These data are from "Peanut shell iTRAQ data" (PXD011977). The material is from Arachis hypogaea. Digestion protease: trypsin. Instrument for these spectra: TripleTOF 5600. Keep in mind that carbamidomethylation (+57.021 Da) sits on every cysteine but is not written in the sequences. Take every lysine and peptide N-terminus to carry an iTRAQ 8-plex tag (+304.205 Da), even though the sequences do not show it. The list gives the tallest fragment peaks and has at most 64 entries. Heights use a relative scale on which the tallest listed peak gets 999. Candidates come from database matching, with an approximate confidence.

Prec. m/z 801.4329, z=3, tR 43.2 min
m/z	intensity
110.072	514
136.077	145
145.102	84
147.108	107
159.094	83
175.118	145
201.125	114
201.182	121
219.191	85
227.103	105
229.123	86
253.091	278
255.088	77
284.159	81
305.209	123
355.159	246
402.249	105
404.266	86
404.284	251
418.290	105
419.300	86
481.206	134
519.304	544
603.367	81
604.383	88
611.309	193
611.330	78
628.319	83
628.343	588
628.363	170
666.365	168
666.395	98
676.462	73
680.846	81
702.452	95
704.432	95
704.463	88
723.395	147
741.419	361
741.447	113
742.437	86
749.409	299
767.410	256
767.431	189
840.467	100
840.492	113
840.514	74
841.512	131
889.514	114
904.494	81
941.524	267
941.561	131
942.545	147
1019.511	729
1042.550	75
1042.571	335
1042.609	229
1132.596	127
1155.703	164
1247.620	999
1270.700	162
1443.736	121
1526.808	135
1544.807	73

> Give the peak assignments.
b8 (1247.62), b6 (1019.51), y5 (628.34), b2 (519.30), imm(H) (110.07), y6 (741.42), y9 (1042.57), b4-H2O (749.41), internal HD (253.09), y8 (941.52), b1 (404.28), internal PEQ (355.16), y5-NH3 (611.31), b4 (767.43), b3 (666.37), y11 (1270.70), y1 (175.12), internal HDID (481.21), b7 (1132.60), b10-H2O (1443.74), internal TV (201.13), y7 (840.49), y3 (402.25), internal PE (227.10), b9(2+) (680.85), b5 (904.49), b11-H2O (1544.81)

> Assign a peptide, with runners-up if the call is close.
#1 VDFTHDIDLTTVLPEQVR (99%)

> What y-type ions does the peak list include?
y1, y3, y5, y6, y7, y8, y9 and y11.

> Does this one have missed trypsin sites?
None.

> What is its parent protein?
Agglutinin (DS421_19g665300, A0A6B9VCJ7), residues 233 to 250; the same sequence is also encoded elsewhere (other genes: 1).

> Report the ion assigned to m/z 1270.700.
m/z 1270.700 = y11; the last 11 residues (DLTTVLPEQVR), charge 1+.